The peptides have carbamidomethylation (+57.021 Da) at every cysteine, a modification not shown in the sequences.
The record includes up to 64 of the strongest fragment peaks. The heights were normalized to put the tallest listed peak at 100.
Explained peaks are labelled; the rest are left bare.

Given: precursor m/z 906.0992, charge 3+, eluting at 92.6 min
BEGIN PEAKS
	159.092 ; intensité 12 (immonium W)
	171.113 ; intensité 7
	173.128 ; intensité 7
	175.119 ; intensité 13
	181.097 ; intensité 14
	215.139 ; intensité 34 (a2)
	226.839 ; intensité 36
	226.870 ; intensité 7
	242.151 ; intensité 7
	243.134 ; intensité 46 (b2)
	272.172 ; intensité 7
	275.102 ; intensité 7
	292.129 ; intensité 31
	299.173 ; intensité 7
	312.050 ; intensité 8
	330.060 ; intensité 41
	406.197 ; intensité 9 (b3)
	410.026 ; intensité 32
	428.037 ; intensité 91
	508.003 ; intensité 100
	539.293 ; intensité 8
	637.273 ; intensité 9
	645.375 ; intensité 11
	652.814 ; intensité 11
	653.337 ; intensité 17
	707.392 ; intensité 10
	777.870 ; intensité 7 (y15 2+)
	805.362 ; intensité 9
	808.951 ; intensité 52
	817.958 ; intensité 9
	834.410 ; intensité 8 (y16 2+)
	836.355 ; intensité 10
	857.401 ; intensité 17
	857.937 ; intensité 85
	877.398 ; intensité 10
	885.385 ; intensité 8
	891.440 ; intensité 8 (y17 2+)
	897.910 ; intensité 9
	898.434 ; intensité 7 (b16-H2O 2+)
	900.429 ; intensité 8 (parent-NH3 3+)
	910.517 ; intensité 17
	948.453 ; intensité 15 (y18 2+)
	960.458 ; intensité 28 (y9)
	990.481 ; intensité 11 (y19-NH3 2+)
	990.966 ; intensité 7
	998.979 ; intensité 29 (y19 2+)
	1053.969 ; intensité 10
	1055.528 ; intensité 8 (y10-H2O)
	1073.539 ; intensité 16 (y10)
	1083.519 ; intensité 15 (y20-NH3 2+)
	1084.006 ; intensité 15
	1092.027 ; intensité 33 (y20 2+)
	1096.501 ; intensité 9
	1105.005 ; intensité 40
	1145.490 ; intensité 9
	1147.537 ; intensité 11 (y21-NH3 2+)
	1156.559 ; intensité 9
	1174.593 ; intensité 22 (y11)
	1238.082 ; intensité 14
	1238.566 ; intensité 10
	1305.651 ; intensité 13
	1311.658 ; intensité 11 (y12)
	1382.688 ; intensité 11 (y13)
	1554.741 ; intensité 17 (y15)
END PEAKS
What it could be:
1) LEYQWTNNIGDAHTIGTRPDNGML	0.99
Chemical formula: C117H178N34O39S | Calculated monoisotopic mass: 2715.2711 Da | Error: +1.7 ppm | Cleavages seen: 13 of 23 | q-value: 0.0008 | Source protein: Outer membrane protein A (ompA, P0A911) | Position in protein: 160-183 | Taxon: Escherichia coli | Neutral mass: 2715.276 Da | Specificity: one end was not made by the enzyme | Residues the ladder does not order: L1-E2, G10-D11, G16-L24

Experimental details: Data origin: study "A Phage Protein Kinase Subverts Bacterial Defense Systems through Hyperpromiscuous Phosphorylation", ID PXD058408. The sample material stems from Escherichia coli. Conditions of this sample: material: cells. The enzyme used for digestion was trypsin. Fragmentation = HCD.